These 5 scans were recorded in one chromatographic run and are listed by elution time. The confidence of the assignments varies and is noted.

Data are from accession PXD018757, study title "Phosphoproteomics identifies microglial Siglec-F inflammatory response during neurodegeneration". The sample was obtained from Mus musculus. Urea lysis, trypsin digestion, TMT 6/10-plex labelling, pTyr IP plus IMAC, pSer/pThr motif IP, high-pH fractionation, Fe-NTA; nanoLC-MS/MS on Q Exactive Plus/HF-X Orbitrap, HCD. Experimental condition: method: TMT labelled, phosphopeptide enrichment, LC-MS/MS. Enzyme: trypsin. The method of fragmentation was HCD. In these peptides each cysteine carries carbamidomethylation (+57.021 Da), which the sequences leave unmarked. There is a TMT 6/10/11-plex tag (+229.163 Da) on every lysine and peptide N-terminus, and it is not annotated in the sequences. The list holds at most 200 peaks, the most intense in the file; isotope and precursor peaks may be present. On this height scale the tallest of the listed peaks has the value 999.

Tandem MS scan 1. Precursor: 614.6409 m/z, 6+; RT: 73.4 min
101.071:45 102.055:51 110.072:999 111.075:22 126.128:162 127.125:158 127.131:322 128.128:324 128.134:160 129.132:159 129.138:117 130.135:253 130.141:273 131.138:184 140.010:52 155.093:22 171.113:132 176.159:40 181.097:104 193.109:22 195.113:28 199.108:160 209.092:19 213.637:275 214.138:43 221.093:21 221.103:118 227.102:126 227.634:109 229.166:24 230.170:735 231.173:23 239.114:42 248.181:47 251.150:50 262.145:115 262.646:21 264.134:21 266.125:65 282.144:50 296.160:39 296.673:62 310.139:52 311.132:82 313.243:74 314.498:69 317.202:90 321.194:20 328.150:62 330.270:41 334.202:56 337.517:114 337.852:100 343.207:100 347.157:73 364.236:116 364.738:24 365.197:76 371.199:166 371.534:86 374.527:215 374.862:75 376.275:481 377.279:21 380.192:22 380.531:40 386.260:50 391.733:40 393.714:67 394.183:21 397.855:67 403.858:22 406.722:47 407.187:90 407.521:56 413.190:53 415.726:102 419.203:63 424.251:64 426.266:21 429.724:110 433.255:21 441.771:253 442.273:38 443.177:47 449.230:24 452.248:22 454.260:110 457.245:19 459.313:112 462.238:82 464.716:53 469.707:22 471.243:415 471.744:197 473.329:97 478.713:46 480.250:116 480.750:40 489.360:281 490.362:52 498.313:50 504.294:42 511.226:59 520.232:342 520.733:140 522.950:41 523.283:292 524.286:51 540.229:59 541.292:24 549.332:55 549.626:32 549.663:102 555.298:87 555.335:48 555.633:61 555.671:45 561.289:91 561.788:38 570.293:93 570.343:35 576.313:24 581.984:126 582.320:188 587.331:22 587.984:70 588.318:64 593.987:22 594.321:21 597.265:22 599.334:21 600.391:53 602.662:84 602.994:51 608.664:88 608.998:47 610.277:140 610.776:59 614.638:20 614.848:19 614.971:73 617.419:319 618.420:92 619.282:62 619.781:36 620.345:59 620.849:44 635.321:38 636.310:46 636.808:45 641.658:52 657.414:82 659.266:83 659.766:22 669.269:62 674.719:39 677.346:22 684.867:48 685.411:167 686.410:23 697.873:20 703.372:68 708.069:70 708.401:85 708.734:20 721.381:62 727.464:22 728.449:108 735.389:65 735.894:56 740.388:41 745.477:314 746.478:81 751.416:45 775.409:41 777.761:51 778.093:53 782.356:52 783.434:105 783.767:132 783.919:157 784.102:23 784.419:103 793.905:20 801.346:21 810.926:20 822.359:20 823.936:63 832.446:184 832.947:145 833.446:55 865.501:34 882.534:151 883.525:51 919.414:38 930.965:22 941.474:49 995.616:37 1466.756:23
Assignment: SHS[Phospho]PTHT[Phospho]PTPETKPPTEDELHQQIK
Estimated confidence: 80%
Alternatives: SHS[Phospho]PTHTPT[Phospho]PETKPPTEDELHQQIK (15%)
The fragments leave the site open.
Peak assignments, taking the likeliest candidate: imm. Q (101.071) | imm. E (102.055) | imm. H (110.072) | imm. H iso1 (111.075) | reporter ion (126.128) | reporter ion (127.125) | reporter ion (127.131) | reporter ion (128.128) | reporter ion (128.134) | reporter ion (129.132) | reporter ion (129.138) | reporter ion (130.135) | reporter ion (130.141) | reporter ion (131.138) | int. PT-CO (171.113) | int. PT-H2O (181.097) | int. PP (195.113) | int. PT (199.108) | int. PE-H2O (209.092) | int. TH-H2O (221.103) | int. PE (227.102) | b2++ (227.634) | tag ion (230.170) | tag ion iso1 (231.173) | int. TH (239.114) | int. LH (251.150) | b3-H3PO4++ (262.145) | b3-H3PO4++ iso1 (262.646) | int. HQ (266.125) | int. PTP (296.160) | int. TPE-H2O (310.139) | b3++ (311.132) | b1+ (317.202) | int. TPE (328.150) | y1+ (376.275) | y1+ iso1 (377.279) | int. ELH (380.192) | int. HQQ (394.183) | a2+ (426.266) | b6-H3PO4++ (429.724) | y5-NH3++ (433.255) | y5++ (441.771) | y5++ iso1 (442.273) | int. PTED (443.177) | b2+ (454.260) | int. TK (459.313) | b6-H2O++ (469.707) | b6++ (478.713) | y2+ (489.360) | y2+ iso1 (490.362) | y6++ (498.313) | b7-H3PO4++ (520.232) | b7-H3PO4++ iso1 (520.733) | y11+++ (522.950) | b3-H3PO4+ (523.283) | b3-H3PO4+ iso1 (524.286) | int. PPTED (540.229) | y12+++ (555.298) | y12+++ iso1 (555.633) | y3-NH3+ (600.391) | p^6 (614.638) | y3+ (617.419) | y3+ iso1 (618.420) | b9-H3PO4++ (619.282) | b9-H3PO4++ iso1 (619.781) | y8++ (620.345) | y8++ iso1 (620.849) | b9-H2O++ (659.266) | b9-H2O++ iso1 (659.766) | int. PPTEDE (669.269) | y9++ (684.867) | int. PETK (685.411) | int. PETK iso1 (686.410) | y14+++ (708.069) | y14+++ iso1 (708.401) | y14+++ iso2 (708.734) | b5-H3PO4+ (721.381) | y4-H2O+ (727.464) | y4-NH3+ (728.449) | y10++ (735.389) | y10++ iso1 (735.894) | y4+ (745.477) | y4+ iso1 (746.478) | y11-NH3++ (775.409) | y16+++ (783.434) | y16+++ iso1 (783.767) | y11++ (783.919) | y16+++ iso2 (784.102) | y11++ iso1 (784.419) | b5-H2O+ (801.346) | y12-NH3++ (823.936) | y12++ (832.446) | y12++ iso1 (832.947) | y12++ iso2 (833.446) | y5-NH3+ (865.501) | y5+ (882.534) | y6+ (995.616)

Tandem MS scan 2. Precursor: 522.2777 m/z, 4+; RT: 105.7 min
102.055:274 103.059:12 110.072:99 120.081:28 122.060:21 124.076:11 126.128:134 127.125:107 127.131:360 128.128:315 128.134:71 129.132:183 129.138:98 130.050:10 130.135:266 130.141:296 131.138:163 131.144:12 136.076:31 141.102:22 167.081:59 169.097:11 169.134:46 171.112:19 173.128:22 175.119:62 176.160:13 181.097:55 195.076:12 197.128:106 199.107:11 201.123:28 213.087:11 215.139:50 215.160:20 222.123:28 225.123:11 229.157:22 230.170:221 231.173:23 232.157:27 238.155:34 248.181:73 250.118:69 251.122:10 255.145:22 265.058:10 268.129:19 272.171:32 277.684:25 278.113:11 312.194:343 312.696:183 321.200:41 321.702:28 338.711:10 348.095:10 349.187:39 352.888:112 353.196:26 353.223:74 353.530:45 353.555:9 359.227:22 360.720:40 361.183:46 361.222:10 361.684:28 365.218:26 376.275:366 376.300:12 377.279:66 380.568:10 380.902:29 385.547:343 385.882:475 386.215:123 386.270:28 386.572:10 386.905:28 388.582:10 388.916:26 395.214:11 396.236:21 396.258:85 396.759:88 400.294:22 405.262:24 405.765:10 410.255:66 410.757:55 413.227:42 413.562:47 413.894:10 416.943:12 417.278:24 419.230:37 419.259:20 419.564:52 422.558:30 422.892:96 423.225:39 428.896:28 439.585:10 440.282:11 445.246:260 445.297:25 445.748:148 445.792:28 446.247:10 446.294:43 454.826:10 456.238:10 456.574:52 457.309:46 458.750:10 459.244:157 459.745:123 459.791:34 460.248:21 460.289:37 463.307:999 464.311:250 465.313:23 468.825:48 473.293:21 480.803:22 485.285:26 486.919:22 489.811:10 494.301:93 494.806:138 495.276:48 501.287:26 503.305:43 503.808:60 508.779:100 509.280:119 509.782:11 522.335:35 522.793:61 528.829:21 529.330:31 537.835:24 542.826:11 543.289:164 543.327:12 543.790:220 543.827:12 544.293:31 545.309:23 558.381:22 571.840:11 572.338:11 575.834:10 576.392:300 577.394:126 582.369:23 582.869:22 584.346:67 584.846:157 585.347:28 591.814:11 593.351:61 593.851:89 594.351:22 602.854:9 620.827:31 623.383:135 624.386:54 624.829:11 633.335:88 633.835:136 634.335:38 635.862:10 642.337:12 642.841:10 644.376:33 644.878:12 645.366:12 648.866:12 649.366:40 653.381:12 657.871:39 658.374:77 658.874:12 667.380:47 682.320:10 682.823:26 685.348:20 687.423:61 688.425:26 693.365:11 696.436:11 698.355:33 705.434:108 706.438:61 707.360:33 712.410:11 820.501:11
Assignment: RAPS[Phospho]PVVS[Phospho]PTELSK
Estimated confidence: 90%
Alternatives: RAPS[Phospho]PVVSPT[Phospho]ELSK (5%)
The fragments leave the site open.
Peak assignments, taking the likeliest candidate: imm. E (102.055) | imm. E iso1 (103.059) | reporter ion (126.128) | reporter ion (127.125) | reporter ion (127.131) | reporter ion (128.128) | reporter ion (128.134) | reporter ion (129.132) | reporter ion (129.138) | reporter ion (130.135) | reporter ion (130.141) | reporter ion (131.138) | reporter ion (131.144) | b2++ (229.157) | tag ion (230.170) | tag ion iso1 (231.173) | y2++ (232.157) | b3++ (277.684) | b4-H3PO4++ (312.194) | b4-H3PO4++ iso1 (312.696) | b5-H3PO4++ (360.720) | b4++ (361.183) | b5-H3PO4++ iso1 (361.222) | b4++ iso1 (361.684) | y1+ (376.275) | y1+ iso1 (377.279) | b1+ (386.270) | b6-H3PO4++ (410.255) | b6-H3PO4++ iso1 (410.757) | b2-NH3+ (440.282) | y2-H2O+ (445.297) | b2+ (457.309) | b6++ (459.244) | b6++ iso1 (459.745) | b7-H3PO4++ (459.791) | b6++ iso2 (460.248) | b7-H3PO4++ iso1 (460.289) | y2+ (463.307) | y2+ iso1 (464.311) | y2+ iso2 (465.313) | b7++ (508.779) | b7++ iso1 (509.280) | b7++ iso2 (509.782) | b8-H3PO4++ (543.289) | b8-H3PO4++ iso1 (543.790) | b8-H3PO4++ iso2 (544.293) | y3-H2O+ (558.381) | y3+ (576.392) | y3+ iso1 (577.394) | b9-H3PO4++ (591.814) | b4-H3PO4+ (623.383) | b4-H3PO4+ iso1 (624.386) | b10-H3PO4++ (642.337) | b10-H3PO4++ iso1 (642.841) | b10-H2O++ (682.320) | y4-H2O+ (687.423) | y4-H2O+ iso1 (688.425) | y4+ (705.434) | y4+ iso1 (706.438)

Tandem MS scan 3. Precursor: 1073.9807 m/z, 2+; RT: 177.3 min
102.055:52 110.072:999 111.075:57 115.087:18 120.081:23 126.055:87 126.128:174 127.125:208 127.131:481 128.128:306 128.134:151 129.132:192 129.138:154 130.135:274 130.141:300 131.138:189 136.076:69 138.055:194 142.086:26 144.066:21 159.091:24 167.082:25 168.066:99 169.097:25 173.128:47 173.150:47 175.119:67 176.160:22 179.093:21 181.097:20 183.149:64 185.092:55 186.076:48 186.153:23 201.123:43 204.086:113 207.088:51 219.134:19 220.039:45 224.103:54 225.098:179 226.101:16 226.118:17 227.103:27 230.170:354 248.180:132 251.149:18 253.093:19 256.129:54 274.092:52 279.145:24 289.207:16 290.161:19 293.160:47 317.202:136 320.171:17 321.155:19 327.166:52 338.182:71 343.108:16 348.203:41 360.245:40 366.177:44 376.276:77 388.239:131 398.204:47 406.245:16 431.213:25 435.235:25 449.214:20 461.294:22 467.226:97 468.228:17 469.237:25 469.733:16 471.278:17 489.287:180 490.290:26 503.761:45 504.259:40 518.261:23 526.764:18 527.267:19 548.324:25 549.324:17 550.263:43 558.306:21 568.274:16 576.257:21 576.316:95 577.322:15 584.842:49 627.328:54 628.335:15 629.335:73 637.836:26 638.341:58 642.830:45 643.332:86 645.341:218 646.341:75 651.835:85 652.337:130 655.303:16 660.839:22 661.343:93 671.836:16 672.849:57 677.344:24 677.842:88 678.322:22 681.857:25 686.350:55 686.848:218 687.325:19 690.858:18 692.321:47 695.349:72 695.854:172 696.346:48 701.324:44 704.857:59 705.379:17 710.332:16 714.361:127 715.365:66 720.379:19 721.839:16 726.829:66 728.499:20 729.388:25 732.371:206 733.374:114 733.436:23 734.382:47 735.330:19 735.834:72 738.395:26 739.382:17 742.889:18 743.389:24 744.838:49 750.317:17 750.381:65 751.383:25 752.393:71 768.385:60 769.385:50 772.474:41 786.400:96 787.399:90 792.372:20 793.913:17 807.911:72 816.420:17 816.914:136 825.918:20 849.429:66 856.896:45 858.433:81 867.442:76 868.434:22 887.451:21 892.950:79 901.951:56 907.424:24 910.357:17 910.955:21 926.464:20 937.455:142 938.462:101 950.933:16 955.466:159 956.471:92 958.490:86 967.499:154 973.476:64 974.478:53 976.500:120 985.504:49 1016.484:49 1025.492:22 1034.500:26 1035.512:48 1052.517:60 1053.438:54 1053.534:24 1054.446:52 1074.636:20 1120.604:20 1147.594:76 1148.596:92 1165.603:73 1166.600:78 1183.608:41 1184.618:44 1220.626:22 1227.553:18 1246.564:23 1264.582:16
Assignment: SATSSSPGS[Phospho]PIHSLETS[Phospho]L
Estimated confidence: 45%
Alternatives: SATSSSPGS[Phospho]PIHS[Phospho]LETSL (20%); SATSSSPGS[Phospho]PIHSLET[Phospho]SL (15%)
The fragments leave the site open.
Peak assignments, taking the likeliest candidate: imm. E (102.055) | imm. H (110.072) | imm. H iso1 (111.075) | reporter ion (126.128) | reporter ion (127.125) | reporter ion (127.131) | reporter ion (128.128) | reporter ion (128.134) | reporter ion (129.132) | reporter ion (129.138) | reporter ion (130.135) | reporter ion (130.141) | reporter ion (131.138) | y2-H3PO4+ (201.123) | tag ion (230.170) | a1+ (289.207) | b1+ (317.202) | int. IHS-H2O (320.171) | int. IHS (338.182) | int. PIH (348.203) | a2+ (360.245) | b2+ (388.239) | y4-H3PO4+ (431.213) | int. PIHS (435.235) | a3+ (461.294) | int. HSLE (467.226) | int. HSLE iso1 (468.228) | b3-H2O+ (471.278) | b3+ (489.287) | b3+ iso1 (490.290) | a4+ (548.324) | a4+ iso1 (549.324) | b4-H2O+ (558.306) | b4+ (576.316) | b4+ iso1 (577.322) | b5-H2O+ (645.341) | b5-H2O+ iso1 (646.341) | b12-H3PO4++ (660.839) | b6-H2O+ (732.371) | b6-H2O+ iso1 (733.374) | b6-H2O+ iso2 (734.382) | b6+ (750.381) | b6+ iso1 (751.383) | y7-H3PO4+ (768.385) | y7-H3PO4+ iso1 (769.385) | b9-H3PO4+ (973.476) | b9-H3PO4+ iso1 (974.478) | b9-H2O+ (1053.438) | b9-H2O+ iso1 (1054.446) | b11-H3PO4+ (1183.608) | b11-H3PO4+ iso1 (1184.618)

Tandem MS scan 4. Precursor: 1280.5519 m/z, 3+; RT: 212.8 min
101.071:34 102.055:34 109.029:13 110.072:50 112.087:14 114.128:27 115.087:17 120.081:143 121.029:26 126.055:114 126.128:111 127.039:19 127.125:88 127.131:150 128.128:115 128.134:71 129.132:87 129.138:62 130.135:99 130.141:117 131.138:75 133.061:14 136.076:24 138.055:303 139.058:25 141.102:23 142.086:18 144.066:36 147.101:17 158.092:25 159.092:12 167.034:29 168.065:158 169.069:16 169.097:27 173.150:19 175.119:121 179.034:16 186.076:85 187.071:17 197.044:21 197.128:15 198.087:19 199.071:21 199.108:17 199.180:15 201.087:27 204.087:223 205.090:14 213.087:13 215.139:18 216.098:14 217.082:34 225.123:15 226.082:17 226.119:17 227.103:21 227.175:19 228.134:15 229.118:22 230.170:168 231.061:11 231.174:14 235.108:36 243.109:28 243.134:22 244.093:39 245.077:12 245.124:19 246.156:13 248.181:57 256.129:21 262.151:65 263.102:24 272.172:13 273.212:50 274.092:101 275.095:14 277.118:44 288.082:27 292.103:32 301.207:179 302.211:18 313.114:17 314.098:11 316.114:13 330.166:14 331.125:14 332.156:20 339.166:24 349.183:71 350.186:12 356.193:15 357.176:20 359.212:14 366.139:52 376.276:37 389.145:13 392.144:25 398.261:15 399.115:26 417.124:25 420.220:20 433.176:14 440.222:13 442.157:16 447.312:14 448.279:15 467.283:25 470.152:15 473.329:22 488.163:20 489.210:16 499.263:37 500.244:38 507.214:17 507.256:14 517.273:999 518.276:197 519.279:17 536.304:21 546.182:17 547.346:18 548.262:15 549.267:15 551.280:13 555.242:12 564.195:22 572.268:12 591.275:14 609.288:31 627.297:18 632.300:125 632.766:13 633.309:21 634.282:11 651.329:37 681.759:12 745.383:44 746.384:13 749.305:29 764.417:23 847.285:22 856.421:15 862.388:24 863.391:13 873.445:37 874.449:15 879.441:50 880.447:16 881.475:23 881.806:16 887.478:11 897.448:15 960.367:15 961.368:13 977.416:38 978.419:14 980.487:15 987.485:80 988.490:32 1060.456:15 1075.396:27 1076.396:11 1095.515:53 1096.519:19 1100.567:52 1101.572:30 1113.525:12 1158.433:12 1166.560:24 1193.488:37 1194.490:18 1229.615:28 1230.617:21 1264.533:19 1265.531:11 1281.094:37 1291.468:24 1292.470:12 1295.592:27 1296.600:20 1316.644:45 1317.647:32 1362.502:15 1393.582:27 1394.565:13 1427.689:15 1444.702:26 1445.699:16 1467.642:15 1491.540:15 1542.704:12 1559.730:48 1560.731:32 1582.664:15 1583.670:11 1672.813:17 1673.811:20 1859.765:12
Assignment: APS[Phospho]S[Phospho]DLDTDAEGDDFELLDQSELNQLDPASSR
Estimated confidence: 99%
Peak assignments: imm. Q (101.071) | imm. E (102.055) | imm. R-NH3 (112.087) | imm. F (120.081) | reporter ion (126.128) | reporter ion (127.125) | reporter ion (127.131) | reporter ion (128.128) | reporter ion (128.134) | reporter ion (129.132) | reporter ion (129.138) | reporter ion (130.135) | reporter ion (130.141) | reporter ion (131.138) | int. PA-CO (141.102) | y1-NH3+ (158.092) | int. PA (169.097) | y1+ (175.119) | int. DA (187.071) | int. QS-H2O (198.087) | int. DT-H2O (199.071) | int. LL-CO (199.180) | int. AE (201.087) | int. DP (213.087) | int. EL-CO (215.139) | int. QS (216.098) | int. DT (217.082) | int. EL-H2O (225.123) | int. LL (227.175) | int. LN (228.134) | int. DL (229.118) | tag ion (230.170) | int. DD (231.061) | tag ion iso1 (231.174) | int. DF-CO (235.108) | int. NQ (243.109) | int. EL (243.134) | int. DQ (244.093) | y2-NH3+ (245.124) | int. PAS (256.129) | y2+ (262.151) | int. DF (263.102) | a1+ (273.212) | int. FE (277.118) | int. GDD (288.082) | b1+ (301.207) | b1+ iso1 (302.211) | int. DQS-H2O (313.114) | int. DAE (316.114) | int. LDT (330.166) | int. DQS (331.125) | y3-NH3+ (332.156) | y3+ (349.183) | y3+ iso1 (350.186) | int. LNQ (356.193) | int. LDQ (357.176) | int. DFE (392.144) | b2+ (398.261) | int. EGDD (417.124) | y4+ (420.220) | b3-H3PO4+ (467.283) | y5-H2O+ (499.263) | y5-NH3+ (500.244) | y5+ (517.273) | y5+ iso1 (518.276) | y5+ iso2 (519.279) | y6+ (632.300) | y6+ iso1 (633.309) | b4-H3PO4+ (634.282) | y7+ (745.383) | y7+ iso1 (746.384) | b5-H3PO4+ (749.305) | b5+ (847.285) | y8-NH3+ (856.421) | b6-H3PO4+ (862.388) | b6-H3PO4+ iso1 (863.391) | y8+ (873.445) | y8+ iso1 (874.449) | b6+ (960.367) | b6+ iso1 (961.368) | b7-H3PO4+ (977.416) | b7-H3PO4+ iso1 (978.419) | y9+ (987.485) | y9+ iso1 (988.490) | b7+ (1075.396) | b7+ iso1 (1076.396) | y10+ (1100.567) | y10+ iso1 (1101.572) | b8-H2O+ (1158.433) | b9-H3PO4+ (1193.488) | b9-H3PO4+ iso1 (1194.490) | y11+ (1229.615) | y11+ iso1 (1230.617) | b10-H3PO4+ (1264.533) | b10-H3PO4+ iso1 (1265.531) | b9+ (1291.468) | b9+ iso1 (1292.470) | y12+ (1316.644) | y12+ iso1 (1317.647) | b10+ (1362.502) | b11-H3PO4+ (1393.582) | y13+ (1444.702) | y13+ iso1 (1445.699) | b11+ (1491.540) | y14-NH3+ (1542.704) | y14+ (1559.730) | y14+ iso1 (1560.731) | y15+ (1672.813) | y15+ iso1 (1673.811)

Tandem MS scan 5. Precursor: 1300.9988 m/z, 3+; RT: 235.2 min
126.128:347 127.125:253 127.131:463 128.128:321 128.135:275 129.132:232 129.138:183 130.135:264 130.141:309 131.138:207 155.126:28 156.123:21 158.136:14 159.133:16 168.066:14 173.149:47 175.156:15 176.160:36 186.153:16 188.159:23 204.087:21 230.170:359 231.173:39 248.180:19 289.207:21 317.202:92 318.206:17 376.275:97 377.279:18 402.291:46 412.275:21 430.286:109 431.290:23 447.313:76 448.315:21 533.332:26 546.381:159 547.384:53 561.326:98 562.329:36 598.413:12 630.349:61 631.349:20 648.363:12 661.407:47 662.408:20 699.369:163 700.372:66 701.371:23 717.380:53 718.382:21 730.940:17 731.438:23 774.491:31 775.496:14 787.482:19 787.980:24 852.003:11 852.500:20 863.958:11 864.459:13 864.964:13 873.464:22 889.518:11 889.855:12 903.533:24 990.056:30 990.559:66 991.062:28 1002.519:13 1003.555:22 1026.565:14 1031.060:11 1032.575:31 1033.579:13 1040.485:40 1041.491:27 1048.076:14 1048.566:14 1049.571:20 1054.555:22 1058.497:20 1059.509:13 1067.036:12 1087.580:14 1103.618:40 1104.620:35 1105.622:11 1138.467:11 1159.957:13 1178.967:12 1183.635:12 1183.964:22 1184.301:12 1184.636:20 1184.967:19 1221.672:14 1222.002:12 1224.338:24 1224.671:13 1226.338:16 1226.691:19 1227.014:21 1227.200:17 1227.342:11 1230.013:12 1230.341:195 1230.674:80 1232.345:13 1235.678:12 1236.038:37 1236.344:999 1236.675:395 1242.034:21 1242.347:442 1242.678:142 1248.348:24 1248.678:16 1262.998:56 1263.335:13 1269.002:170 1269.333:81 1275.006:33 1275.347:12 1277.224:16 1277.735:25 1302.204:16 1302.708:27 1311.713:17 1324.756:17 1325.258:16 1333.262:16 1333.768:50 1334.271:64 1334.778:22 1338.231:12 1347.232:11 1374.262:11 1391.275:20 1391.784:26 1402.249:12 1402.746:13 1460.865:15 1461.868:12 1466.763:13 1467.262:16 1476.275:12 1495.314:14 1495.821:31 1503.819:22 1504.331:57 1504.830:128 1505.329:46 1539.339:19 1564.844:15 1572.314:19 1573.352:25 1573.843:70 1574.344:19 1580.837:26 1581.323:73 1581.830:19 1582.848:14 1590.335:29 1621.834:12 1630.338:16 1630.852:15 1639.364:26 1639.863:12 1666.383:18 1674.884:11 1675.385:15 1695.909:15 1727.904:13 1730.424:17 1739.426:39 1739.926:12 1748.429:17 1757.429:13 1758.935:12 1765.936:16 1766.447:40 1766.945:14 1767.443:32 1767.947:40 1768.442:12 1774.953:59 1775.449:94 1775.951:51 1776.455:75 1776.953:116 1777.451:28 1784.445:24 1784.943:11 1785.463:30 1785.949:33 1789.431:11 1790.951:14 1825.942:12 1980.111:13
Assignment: SLMS[Phospho]SPEDLT[Phospho]KDFEELKAEEIDVAK
Estimated confidence: 45%
Alternatives: SLMSS[Phospho]PEDLT[Phospho]KDFEELKAEEIDVAK (45%); SLMS[Phospho]S[Phospho]PEDLTKDFEELKAEEIDVAK (10%)
The fragments leave the site open.
Peak assignments, taking the likeliest candidate: reporter ion (126.128) | reporter ion (127.125) | reporter ion (127.131) | reporter ion (128.128) | reporter ion (128.135) | reporter ion (129.132) | reporter ion (129.138) | reporter ion (130.135) | reporter ion (130.141) | reporter ion (131.138) | tag ion (230.170) | tag ion iso1 (231.173) | a1+ (289.207) | b1+ (317.202) | b1+ iso1 (318.206) | y1+ (376.275) | y1+ iso1 (377.279) | a2+ (402.291) | b2-H2O+ (412.275) | b2+ (430.286) | b2+ iso1 (431.290) | y2+ (447.313) | y2+ iso1 (448.315) | a3+ (533.332) | y3+ (546.381) | y3+ iso1 (547.384) | b3+ (561.326) | b3+ iso1 (562.329) | b4-H3PO4+ (630.349) | b4-H3PO4+ iso1 (631.349) | y4+ (661.407) | y4+ iso1 (662.408) | b5-H3PO4+ (717.380) | b5-H3PO4+ iso1 (718.382) | y9++ (730.940) | y9++ iso1 (731.438) | y5+ (774.491) | y5+ iso1 (775.496) | y10++ (787.482) | y10++ iso1 (787.980) | y11++ (852.003) | y11++ iso1 (852.500) | y6+ (903.533) | y13++ (990.056) | y13++ iso1 (990.559) | y13++ iso2 (991.062) | y7+ (1032.575) | y7+ iso1 (1033.579) | b8-H3PO4+ (1058.497) | b8-H3PO4+ iso1 (1059.509) | y8+ (1103.618) | y8+ iso1 (1104.620) | y8+ iso2 (1105.622) | b8-H2O+ (1138.467) | y9+ (1460.865) | y9+ iso1 (1461.868) | y22-H3PO4++ (1621.834)